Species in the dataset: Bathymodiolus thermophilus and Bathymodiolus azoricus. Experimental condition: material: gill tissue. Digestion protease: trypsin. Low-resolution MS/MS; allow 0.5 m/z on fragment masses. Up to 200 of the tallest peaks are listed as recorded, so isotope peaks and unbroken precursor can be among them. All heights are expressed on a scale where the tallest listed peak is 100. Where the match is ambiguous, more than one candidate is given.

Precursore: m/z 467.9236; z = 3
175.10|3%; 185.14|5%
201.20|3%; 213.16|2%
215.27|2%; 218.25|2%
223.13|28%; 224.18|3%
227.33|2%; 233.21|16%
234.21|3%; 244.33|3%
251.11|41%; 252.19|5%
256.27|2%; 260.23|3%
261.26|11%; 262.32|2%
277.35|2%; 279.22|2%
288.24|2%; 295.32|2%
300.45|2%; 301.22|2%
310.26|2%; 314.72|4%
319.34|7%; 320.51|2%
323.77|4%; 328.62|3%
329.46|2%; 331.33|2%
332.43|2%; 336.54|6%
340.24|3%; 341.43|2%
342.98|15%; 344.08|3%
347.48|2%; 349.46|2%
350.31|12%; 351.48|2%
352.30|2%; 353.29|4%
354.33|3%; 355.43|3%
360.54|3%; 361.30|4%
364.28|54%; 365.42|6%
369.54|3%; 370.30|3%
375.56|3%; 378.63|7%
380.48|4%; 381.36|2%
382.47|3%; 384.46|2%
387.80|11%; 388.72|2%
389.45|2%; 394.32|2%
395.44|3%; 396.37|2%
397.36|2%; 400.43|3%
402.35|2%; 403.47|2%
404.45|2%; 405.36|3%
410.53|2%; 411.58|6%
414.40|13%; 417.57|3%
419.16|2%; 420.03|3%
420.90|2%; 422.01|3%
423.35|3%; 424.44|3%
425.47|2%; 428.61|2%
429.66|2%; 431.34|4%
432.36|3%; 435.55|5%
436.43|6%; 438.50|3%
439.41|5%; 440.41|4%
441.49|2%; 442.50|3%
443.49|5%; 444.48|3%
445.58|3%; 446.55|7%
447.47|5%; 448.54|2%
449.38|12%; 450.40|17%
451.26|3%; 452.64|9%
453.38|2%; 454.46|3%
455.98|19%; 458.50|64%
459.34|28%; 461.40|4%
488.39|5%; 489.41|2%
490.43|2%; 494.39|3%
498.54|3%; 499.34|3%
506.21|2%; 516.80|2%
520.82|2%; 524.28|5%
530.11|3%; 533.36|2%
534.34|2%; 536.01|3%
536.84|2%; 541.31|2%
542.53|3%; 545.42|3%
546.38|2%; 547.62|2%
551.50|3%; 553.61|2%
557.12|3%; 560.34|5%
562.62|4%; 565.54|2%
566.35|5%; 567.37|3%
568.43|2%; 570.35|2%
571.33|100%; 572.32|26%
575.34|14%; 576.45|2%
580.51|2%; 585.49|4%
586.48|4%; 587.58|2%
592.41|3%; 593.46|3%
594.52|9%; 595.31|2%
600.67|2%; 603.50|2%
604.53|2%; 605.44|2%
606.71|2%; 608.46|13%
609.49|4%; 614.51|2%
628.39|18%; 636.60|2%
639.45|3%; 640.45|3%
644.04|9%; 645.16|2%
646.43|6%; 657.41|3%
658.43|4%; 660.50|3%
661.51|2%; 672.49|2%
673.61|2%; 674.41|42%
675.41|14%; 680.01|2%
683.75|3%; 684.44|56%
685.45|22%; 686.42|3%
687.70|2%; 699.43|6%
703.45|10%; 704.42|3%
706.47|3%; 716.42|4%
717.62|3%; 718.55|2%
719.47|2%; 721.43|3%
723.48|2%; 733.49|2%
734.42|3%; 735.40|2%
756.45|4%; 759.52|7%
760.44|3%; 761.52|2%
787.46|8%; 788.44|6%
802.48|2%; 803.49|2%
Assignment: KQLEEAGASVELK - confident
Modifications: none | Bond coverage: 6 of 12 | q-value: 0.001 | Residues the ladder does not order: K1-E4, V10-K13
Labelled peaks:
350.31: b6++
387.80: y8++
414.40: b8++
452.64: y9++
488.39: y4
489.41: y4 M+1
575.34: y5
576.45: y5 M+1
628.39: b5 or b12++
646.43: y6
699.43: b6
703.45: y7
704.42: y7 M+1